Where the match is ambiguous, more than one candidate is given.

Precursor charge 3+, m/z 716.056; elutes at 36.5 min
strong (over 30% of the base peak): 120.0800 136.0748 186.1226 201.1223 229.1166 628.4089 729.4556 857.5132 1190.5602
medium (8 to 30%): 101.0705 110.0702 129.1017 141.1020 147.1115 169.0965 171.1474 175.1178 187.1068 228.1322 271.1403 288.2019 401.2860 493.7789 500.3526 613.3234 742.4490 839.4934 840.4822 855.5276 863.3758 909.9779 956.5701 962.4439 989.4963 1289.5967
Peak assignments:
y6: 729.4556
y7: 857.5132
b10: 1190.5602
F immonium: 120.0800
b2: 229.1166
a2: 201.1223
y5: 628.4089
y1: 175.1178
y7-NH3: 840.4822
y4: 500.3526
int. VS: 187.1068
y15++: 909.9779
y2: 288.2019
y3: 401.2860
int. VS-H2O: 169.0965
Q immonium: 101.0705
int. VQ: 228.1322
Proposed sequence: LDVVSREEFDVQTQVLLR - confident
Calculated mass: 2145.1430 Da; Protein: Ubiquinone biosynthesis accessory factor UbiK (ubiK, Q9KVI3); Precursor neutral mass: 2145.146 Da

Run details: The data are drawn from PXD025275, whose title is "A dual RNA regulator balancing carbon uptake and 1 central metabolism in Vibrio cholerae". The sample material stems from Vibrio cholerae O1 biovar El Tor str. N16961. Experimental condition: material: cell lysate immunoprecipitate; genotype: wild type with SPA-tagged vcdP over-expression plasmid; treatment: anti-FLAG pull-down; medium: LB; time: mid-log phase. Proteolysis: trypsin. Spectra were acquired by HCD fragmentation; the instrument was Q Exactive Plus.